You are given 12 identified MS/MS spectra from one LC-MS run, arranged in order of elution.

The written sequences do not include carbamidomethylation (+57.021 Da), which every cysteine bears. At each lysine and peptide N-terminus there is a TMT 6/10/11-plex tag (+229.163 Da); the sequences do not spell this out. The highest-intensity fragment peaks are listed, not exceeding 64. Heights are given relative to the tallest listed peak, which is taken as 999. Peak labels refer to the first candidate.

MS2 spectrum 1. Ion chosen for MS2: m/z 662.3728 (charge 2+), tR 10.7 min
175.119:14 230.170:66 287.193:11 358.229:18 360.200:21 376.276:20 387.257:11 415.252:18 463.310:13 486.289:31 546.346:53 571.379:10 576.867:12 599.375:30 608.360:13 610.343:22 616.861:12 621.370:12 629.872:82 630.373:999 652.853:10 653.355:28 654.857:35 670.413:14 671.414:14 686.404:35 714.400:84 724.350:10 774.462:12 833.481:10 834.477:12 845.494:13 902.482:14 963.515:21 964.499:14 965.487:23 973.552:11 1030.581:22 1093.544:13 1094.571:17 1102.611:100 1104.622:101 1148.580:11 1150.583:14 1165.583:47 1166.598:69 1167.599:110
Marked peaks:
y1 376.276
y2 463.310
y3 610.343
b1 287.193
b3 415.252
b4 486.289
b5 599.375
b6 714.400
y3-CH4SO 546.346
y5-CH4SO 774.462
y6-CH4SO 845.494
y7-NH3 963.515
y8-CH4SO 973.552
a3 387.257
a5 571.379
a6 686.404
prec-CH4SO(2+) 630.373
cleaved tag 230.170
Shortlist:
* GGAALDM(+15.99)SK	highly likely, 90%
Cleavages seen: 7 of 8

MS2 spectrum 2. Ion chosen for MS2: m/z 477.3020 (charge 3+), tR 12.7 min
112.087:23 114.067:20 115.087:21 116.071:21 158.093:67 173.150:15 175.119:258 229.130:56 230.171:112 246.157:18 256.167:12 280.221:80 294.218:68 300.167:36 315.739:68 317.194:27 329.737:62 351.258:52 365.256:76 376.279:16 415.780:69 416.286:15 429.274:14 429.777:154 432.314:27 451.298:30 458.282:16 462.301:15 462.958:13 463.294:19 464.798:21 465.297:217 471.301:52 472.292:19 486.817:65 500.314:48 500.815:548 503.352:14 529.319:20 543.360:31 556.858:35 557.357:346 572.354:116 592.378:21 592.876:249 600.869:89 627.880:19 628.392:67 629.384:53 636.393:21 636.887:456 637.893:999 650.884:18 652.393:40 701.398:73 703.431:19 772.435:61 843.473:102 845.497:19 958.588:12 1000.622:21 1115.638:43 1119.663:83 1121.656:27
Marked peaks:
y1 175.119
y2 246.157
y3 317.194
y6 572.354
y7 701.398
y8 772.435
y9 843.473
b1(2+) 294.218
b2(2+) 329.737
b3(2+) 365.256
b4(2+) 429.777
b5(2+) 465.297
b6 1000.622
b6(2+) 500.815
b7(2+) 557.357
b8(2+) 592.876
b9(2+) 628.392
y1-NH3 158.093
y2-NH3 229.130
y3-NH3 300.167
prec-H2O(3+) 471.301
AAL internal 256.167
immonium R-NH3 112.087
cleaved tag 230.171
Shortlist:
* KAAEAALAAR	almost certain, 99%
Cleavages seen: 9 of 9
Organism: Chlamydomonas reinhardtii

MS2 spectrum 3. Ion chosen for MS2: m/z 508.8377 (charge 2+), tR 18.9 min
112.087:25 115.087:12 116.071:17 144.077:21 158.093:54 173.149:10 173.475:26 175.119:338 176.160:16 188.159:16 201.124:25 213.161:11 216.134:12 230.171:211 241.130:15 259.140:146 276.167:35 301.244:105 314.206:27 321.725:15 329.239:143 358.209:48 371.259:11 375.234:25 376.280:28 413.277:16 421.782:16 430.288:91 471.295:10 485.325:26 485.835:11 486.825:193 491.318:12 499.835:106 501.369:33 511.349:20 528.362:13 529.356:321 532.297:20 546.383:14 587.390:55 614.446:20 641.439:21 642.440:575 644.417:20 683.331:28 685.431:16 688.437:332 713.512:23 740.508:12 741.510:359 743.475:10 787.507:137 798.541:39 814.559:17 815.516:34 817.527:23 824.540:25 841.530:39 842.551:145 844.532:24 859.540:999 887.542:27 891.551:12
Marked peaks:
y1 175.119
y2 276.167
y3 375.234
y5 587.390
y6 688.437
b1 329.239
b2 430.288
b3 529.356
b4 642.440
b5 741.510
b6 842.551
y1-NH3 158.093
y2-NH3 259.140
y3-NH3 358.209
y4-NH3 471.295
b3-H2O 511.349
b6-H2O 824.540
a1 301.244
a4 614.446
a5 713.512
a6 814.559
prec-H2O(2+) 499.835
TV internal 201.124
VL internal 213.161
TVL internal 314.206
TVLV internal 413.277
immonium R-NH3 112.087
cleaved tag 230.171
Shortlist:
* VTVLVTR	highly likely, 95%
Cleavages seen: 6 of 6

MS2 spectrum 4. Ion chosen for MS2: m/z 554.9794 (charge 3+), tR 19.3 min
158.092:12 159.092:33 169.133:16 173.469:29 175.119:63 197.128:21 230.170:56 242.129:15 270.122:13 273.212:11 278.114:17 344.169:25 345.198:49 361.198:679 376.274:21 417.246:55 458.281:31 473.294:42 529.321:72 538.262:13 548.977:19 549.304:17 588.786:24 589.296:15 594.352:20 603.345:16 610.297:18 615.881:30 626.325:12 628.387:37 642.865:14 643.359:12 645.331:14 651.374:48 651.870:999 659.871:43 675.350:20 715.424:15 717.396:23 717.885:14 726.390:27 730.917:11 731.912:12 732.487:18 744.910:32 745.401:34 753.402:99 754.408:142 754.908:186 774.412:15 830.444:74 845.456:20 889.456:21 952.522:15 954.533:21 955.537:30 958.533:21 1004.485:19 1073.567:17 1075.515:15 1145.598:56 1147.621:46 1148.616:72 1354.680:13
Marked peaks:
y1 175.119
y2 361.198
y4(2+) 417.246
y9(2+) 659.871
b1 345.198
b2 458.281
b3 529.321
b4 628.387
b5 715.424
b6 830.444
b7(2+) 594.352
b8(2+) 651.870
b9(2+) 744.910
y1-NH3 158.092
y2-NH3 344.169
b8-H2O(2+) 642.865
b8-NH3(2+) 643.359
prec-H2O(3+) 548.977
prec-NH3(3+) 549.304
DK internal 473.294
SDKD internal 675.350
immonium W 159.092
cleaved tag 230.170
Shortlist:
* DLAVSDKDWR	almost certain, 99%
Cleavages seen: 9 of 9

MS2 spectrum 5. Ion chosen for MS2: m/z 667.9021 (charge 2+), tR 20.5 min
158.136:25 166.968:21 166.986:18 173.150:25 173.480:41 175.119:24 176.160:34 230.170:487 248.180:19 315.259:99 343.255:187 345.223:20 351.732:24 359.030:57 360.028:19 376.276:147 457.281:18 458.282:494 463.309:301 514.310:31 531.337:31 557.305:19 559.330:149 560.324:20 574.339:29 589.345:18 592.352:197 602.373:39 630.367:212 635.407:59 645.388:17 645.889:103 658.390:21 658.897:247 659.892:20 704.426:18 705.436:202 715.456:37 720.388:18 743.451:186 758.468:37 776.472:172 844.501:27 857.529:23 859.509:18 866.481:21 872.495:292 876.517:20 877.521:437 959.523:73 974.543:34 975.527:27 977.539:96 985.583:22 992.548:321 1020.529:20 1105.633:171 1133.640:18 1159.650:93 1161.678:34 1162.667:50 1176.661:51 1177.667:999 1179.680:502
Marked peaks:
y1 376.276
y2 463.309
y3 592.352
y4 705.436
y5 776.472
y6 877.521
y7 992.548
b1 343.255
b2 458.282
b3 559.330
b4 630.367
b5 743.451
b6 872.495
b7 959.523
y3-H2O 574.339
y5-H2O 758.468
y6-H2O 859.509
y7-H2O 974.543
y7-NH3 975.527
a1 315.259
a3 531.337
a4 602.373
a5 715.456
a6 844.501
prec-H2O(2+) 658.897
cleaved tag 230.170
Shortlist:
* LDTALESK	almost certain, 99%
Cleavages seen: 7 of 7
Organism: Chlamydomonas reinhardtii

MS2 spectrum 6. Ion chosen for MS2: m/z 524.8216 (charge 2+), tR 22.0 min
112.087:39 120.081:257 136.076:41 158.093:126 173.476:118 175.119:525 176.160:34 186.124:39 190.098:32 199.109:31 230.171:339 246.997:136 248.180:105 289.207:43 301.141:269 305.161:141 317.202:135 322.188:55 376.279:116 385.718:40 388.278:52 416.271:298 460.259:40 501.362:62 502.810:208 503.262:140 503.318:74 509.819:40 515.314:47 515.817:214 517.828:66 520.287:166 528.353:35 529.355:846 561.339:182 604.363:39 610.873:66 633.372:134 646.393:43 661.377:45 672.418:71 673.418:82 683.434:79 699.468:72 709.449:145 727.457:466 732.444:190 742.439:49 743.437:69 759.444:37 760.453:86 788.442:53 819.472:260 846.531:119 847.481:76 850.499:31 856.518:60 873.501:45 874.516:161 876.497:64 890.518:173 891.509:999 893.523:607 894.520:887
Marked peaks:
y1 175.119
y2 322.188
y4 520.287
y5 633.372
y6 732.444
b1 317.202
b2 416.271
b3 529.355
b5 727.457
y1-NH3 158.093
y2-NH3 305.161
y4-NH3 503.262
b5-H2O 709.449
b6-H2O 856.518
a1 289.207
a2 388.278
a3 501.362
prec-H2O(2+) 515.817
PT internal 199.109
immonium R-NH3 112.087
immonium F 120.081
cleaved tag 230.171
Shortlist:
* SVLPTFR	almost certain, 98%
Cleavages seen: 5 of 6
Organism: Chlamydomonas reinhardtii

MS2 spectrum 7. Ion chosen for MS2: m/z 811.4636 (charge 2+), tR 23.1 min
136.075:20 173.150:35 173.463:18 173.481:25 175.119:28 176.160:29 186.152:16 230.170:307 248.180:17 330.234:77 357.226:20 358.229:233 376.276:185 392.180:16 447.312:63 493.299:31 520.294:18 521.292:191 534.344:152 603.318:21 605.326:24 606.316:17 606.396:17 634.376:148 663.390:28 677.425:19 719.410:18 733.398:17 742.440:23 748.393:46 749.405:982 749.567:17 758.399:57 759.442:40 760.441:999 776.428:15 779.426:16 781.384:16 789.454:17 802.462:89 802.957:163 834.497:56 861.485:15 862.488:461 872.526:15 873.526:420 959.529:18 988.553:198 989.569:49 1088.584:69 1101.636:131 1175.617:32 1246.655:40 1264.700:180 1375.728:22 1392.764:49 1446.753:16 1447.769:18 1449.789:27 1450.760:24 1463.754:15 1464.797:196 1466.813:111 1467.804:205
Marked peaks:
y1 376.276
y2 447.312
y3 534.344
y4 663.390
y5 760.441
y6 873.526
y7 988.553
y8 1101.636
y9 1264.700
b1 358.229
b2 521.292
b3 634.376
b4 749.405
b5 862.488
b7 1088.584
b8 1175.617
b9 1246.655
a1 330.234
a2 493.299
a5 834.497
prec-H2O(2+) 802.462
prec-NH3(2+) 802.957
YLD internal 392.180
immonium Y 136.075
cleaved tag 230.170
Shortlist:
* QYLDIPESAK	almost certain, 99%
Cleavages seen: 9 of 9
Organism: Chlamydomonas reinhardtii

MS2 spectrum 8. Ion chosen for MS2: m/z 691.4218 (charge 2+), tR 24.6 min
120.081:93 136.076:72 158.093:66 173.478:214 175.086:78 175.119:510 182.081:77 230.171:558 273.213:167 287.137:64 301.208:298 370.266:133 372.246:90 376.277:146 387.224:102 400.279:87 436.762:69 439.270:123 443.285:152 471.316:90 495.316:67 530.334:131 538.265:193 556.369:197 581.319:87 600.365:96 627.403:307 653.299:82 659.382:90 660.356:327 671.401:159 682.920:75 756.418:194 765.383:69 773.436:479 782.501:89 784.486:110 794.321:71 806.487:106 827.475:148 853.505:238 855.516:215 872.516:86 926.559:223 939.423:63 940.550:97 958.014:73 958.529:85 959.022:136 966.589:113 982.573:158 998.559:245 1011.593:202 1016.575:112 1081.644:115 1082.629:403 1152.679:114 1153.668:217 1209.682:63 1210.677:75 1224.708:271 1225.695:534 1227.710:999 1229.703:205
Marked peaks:
y1 175.119
y8 782.501
y10 982.573
y11 1081.644
b1 301.208
b2 400.279
b3 471.316
b4 600.365
b5 671.401
b6 784.486
b7 855.516
b8 926.559
y1-NH3 158.093
y4-NH3 439.270
a1 273.213
prec-NH3(2+) 682.920
cleaved tag 230.171
Shortlist:
* AVAEALAAPALR	almost certain, 99%
Cleavages seen: 9 of 11
Organism: Chlamydomonas reinhardtii

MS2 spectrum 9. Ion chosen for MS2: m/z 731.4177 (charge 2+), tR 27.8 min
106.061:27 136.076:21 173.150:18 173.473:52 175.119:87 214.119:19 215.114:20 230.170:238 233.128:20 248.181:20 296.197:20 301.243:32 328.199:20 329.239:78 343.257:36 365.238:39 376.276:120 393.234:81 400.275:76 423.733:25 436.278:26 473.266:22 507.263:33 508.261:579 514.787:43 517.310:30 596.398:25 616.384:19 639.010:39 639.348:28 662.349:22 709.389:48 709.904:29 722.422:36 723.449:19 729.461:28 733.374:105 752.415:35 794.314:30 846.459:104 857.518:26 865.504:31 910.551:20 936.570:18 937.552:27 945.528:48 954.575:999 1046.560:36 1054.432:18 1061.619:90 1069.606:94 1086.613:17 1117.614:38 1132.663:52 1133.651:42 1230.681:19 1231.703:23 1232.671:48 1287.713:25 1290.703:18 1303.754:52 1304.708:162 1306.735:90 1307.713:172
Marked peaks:
y1 175.119
y5 517.310
y6 616.384
y7 729.461
y7(2+) 365.238
y9 857.518
y10 954.575
y11 1069.606
b1 393.234
b2 508.261
b5 733.374
b6 846.459
b7 945.528
b8 1046.560
b9 1117.614
b10 1230.681
b11 1287.713
y2-NH3 215.114
y3-NH3 328.199
y10-H2O 936.570
y10-NH3 937.552
prec-H2O(2+) 722.422
immonium Y 136.076
cleaved tag 230.170
Shortlist:
* YDPGALVTAIGR	almost certain, 99%
Cleavages seen: 10 of 11
Organism: Chlamydomonas reinhardtii

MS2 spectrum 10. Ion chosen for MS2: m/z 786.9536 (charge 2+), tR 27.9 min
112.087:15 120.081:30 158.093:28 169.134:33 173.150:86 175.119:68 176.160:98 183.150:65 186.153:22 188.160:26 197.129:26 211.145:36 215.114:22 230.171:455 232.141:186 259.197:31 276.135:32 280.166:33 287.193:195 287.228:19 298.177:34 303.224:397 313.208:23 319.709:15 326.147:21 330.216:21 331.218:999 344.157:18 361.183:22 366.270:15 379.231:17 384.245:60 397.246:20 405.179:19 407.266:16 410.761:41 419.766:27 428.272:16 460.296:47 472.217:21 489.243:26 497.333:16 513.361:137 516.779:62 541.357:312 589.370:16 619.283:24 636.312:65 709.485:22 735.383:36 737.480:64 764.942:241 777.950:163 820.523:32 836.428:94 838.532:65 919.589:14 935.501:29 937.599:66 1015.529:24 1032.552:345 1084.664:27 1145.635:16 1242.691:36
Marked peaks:
y1 175.119
y2 232.141
y3 361.183
y4 489.243
y5 636.312
y6 735.383
y7 836.428
y8 935.501
y9 1032.552
y9(2+) 516.779
y10 1145.635
y11 1242.691
b1 331.218
b2 428.272
b3 541.357
b5 737.480
b6 838.532
b7 937.599
b8 1084.664
y1-NH3 158.093
y2-NH3 215.114
y3-NH3 344.157
y4-NH3 472.217
y5-NH3 619.283
y9-NH3 1015.529
b6-H2O 820.523
b7-H2O 919.589
a1 303.224
a3 513.361
a5 709.485
prec-H2O(2+) 777.950
PV-CO internal 169.134
PL-CO internal 183.150
PV internal 197.129
PL internal 211.145
FQ internal 276.135
PVT-H2O internal 280.166
PVT internal 298.177
PVTV internal 397.246
FQE internal 405.179
PLPV internal 407.266
immonium R-NH3 112.087
immonium F 120.081
cleaved tag 230.171
Shortlist:
* TPLPVTVFQEGR	almost certain, 99%
Cleavages seen: 11 of 11
Organism: Chlamydomonas reinhardtii

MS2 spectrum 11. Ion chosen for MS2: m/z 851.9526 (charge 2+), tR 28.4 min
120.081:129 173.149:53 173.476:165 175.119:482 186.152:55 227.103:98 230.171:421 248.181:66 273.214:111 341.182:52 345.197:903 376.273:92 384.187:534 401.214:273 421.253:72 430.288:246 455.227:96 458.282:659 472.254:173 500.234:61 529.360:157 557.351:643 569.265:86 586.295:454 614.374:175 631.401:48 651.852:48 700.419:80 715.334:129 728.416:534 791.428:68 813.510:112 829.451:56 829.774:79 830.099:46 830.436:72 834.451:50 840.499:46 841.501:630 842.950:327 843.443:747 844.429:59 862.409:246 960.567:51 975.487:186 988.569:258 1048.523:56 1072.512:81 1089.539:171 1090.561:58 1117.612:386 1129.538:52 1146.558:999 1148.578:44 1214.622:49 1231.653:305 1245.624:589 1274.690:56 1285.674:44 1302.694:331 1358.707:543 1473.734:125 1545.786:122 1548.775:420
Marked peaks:
y1 175.119
y3 401.214
y4 472.254
y5 586.295
y6 715.334
y7 862.409
y8 975.487
y9 1089.539
y10 1146.558
y11 1245.624
y12 1358.707
b1 345.197
b2 458.282
b3 557.351
b4 614.374
b5 728.416
b6 841.501
b7 988.569
b8 1117.612
b9 1231.653
b10 1302.694
y3-NH3 384.187
y4-NH3 455.227
y5-NH3 569.265
y9-NH3 1072.512
y10-NH3 1129.538
b9-NH3 1214.622
b10-NH3 1285.674
a2 430.288
a3 529.360
a5 700.419
a6 813.510
a7 960.567
a10 1274.690
prec-H2O(2+) 842.950
prec-NH3(2+) 843.443
PE internal 227.103
immonium F 120.081
cleaved tag 230.171
Shortlist:
* DLVGNLFENAPER	almost certain, 99%
Cleavages seen: 11 of 12
Organism: Chlamydomonas reinhardtii

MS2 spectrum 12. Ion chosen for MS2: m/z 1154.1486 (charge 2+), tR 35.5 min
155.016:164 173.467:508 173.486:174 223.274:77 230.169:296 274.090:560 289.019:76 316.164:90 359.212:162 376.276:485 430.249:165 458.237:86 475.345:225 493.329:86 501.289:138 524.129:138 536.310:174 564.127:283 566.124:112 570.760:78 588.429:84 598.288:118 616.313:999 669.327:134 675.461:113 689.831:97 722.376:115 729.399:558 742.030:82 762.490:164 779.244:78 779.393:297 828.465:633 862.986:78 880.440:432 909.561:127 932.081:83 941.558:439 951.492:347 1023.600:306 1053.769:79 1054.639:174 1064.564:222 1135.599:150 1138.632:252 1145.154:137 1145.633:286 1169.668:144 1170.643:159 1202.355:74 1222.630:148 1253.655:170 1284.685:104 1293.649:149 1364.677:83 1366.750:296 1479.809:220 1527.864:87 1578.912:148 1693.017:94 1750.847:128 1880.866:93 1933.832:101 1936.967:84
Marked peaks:
y1 376.276
y2 475.345
y3 588.429
y4 675.461
y5 762.490
y6 909.561
y7 1023.600
y8 1138.632
y9 1253.655
y10 1366.750
y11 1479.809
y12 1578.912
b1 359.212
b2 430.249
b3 501.289
b4 616.313
b5 729.399
b6 828.465
b7 941.558
b8 1054.639
b9 1169.668
b10 1284.685
prec-H2O(2+) 1145.154
prec-NH3(2+) 1145.633
cleaved tag 230.169
Shortlist:
* EAADIVILDDNFSSIVK	almost certain, 99%
Cleavages seen: 16 of 16

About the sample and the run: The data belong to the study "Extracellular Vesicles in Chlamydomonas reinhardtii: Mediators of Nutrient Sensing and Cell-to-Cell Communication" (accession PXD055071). Sample organism: Chlamydomonas reinhardtii. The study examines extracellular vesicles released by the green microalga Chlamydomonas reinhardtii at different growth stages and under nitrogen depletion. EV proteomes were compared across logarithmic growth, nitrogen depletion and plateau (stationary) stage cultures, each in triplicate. Recorded for this sample: material: extracellular vesicles from culture medium. Digestion enzyme: trypsin. The mass spectrometer used was Orbitrap Fusion, with HCD as the fragmentation method.